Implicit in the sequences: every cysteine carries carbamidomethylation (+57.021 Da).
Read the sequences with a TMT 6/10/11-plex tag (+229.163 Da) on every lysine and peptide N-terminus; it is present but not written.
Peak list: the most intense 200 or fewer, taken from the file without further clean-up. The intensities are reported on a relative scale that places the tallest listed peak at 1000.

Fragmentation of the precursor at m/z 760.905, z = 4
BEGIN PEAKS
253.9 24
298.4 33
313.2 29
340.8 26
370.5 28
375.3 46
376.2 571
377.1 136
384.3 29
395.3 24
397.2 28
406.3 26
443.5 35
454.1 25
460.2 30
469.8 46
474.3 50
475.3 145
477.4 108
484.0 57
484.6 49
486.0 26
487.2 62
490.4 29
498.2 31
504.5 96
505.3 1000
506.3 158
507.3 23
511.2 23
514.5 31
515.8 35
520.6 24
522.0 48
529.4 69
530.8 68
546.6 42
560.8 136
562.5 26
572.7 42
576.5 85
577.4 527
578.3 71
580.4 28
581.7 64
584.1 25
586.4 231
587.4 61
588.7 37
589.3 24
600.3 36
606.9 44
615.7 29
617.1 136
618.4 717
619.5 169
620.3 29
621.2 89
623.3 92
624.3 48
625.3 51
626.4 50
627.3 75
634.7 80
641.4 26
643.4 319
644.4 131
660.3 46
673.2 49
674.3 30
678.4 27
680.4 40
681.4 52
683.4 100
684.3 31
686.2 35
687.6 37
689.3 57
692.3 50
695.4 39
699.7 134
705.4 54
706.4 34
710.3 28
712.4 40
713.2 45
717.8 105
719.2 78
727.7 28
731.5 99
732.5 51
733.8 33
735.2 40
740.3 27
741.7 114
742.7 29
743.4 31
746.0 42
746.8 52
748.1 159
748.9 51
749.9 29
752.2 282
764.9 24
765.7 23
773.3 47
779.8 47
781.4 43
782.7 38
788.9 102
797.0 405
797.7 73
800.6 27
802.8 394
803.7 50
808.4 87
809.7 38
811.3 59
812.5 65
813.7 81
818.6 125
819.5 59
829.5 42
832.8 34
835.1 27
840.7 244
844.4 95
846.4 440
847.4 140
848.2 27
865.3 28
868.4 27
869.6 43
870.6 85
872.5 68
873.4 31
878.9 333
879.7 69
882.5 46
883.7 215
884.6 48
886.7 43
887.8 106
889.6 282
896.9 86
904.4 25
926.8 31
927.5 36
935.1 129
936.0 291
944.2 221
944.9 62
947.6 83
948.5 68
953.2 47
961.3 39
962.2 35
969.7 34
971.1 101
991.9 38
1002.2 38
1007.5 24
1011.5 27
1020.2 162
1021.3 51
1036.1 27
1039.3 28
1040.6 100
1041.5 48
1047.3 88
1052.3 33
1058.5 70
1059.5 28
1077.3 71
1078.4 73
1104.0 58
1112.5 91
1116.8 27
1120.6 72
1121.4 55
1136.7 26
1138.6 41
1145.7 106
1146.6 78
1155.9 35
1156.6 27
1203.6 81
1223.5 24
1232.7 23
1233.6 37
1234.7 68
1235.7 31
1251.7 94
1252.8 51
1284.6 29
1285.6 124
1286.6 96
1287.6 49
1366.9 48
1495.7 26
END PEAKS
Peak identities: y1 = 376.2, y2 = 505.3, y3 = 618.4, y4 = 731.5, y5 = 818.6, y6 = 889.6, y14++ = 878.9, y15++ = 936.0, b3 = 623.3, b7 = 1058.5, b9 = 1285.6, b9++ = 643.4, b11 = 1495.7, b13++ = 870.6, b14++ = 935.1, b16++ = 1020.2, b18++ = 1112.5, b7-H2O = 1040.6, y1 iso1 = 377.1, y2 iso1 = 506.3, y3 iso1 = 619.5, b3 iso1 = 624.3, y4 iso1 = 732.5, y5 iso1 = 819.5, b7-H2O iso1 = 1041.5, b7 iso1 = 1059.5, b9 iso1 = 1286.6
Peptide candidates:
#1 MVYSTCSLNPIEDEAVIASLLEK (confident)
PTMs: only the fixed ones
Protein: RNA cytosine C(5)-methyltransferase NSUN2 (NSUN2, Q08J23)
Protein's organism: Homo sapiens
Neutral mass: 3039.591 Da
Order not shown by the fragments: M1-Y3, S4-S7, P10-I11, E12-D13, A15-V16

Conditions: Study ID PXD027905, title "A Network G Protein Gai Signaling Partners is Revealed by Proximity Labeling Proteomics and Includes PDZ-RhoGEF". The sample under study is from Homo sapiens. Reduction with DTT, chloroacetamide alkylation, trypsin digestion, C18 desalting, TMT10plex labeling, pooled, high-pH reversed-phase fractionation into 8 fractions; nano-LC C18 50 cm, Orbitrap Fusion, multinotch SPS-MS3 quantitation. Digestion was done with trypsin. These are CID spectra acquired on Orbitrap Fusion. Fragment tolerance: 0.5 m/z.